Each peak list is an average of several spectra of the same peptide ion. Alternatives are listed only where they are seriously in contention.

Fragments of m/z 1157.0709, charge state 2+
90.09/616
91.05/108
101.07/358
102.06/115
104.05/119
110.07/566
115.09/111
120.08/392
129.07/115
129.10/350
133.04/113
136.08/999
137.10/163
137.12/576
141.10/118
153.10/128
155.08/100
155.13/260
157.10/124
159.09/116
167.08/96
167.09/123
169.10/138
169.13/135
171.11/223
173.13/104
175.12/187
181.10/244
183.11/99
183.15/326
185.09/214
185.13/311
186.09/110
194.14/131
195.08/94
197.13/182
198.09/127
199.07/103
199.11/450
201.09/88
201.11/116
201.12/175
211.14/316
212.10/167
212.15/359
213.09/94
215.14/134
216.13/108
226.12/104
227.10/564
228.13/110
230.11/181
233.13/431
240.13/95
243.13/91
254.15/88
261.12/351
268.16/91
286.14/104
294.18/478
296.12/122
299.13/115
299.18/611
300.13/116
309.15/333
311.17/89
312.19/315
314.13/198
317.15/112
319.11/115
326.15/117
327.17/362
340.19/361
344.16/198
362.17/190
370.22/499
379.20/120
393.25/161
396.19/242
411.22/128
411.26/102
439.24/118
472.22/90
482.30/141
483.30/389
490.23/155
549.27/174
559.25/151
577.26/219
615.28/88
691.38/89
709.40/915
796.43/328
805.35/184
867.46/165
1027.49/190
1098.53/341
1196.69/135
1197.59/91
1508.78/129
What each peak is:
136.08 imm(Y)
709.40 y7
299.18 y3
137.12 y1-H2O
370.22 y4
294.18 int PLT-H2O
233.13 a2
483.30 y5
327.17 int PTQ
340.19 int PEL
212.15 y2
101.07 imm(Q)
261.12 b2
1098.53 y11
309.15 int PTQ-H2O
796.43 y8
312.19 int PLT
155.13 y1
577.26 b5
314.13 int SPE
344.16 b3-H2O
1027.49 y10
362.17 b3
805.35 b7
549.27 a5
867.46 y9
490.23 b4
559.25 b5-H2O
482.30 int PLTVA
194.14 y2-H2O
1508.78 y15
411.22 int PELA
296.12 int SPE-H2O
104.05 imm(M)
439.24 int PMPL
326.15 int PMP
319.11 int C[Carbamidomethyl]AS
102.06 imm(E)
299.13 int TQS-H2O
133.04 imm(C(cam))
317.15 int TQS
411.26 int PLTV
472.22 b4-H2O
691.38 y7-H2O
Best match: YPTQSPMPLTVAC[Carbamidomethyl]ASPELASGK[Label:13C(6)15N(2)], 99%
Modifications: carbamidomethylation on C13 and a heavy SILAC label on K22 | Theoretical neutral mass: 2312.1272 Da | Bond coverage: 15 of 21 | From protein: Ribonuclease E (rne, P21513) | Protein positions: 820-841 | Species: Escherichia coli

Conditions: Species sampled: Escherichia coli. The technique used to fragment the peptides was HCD.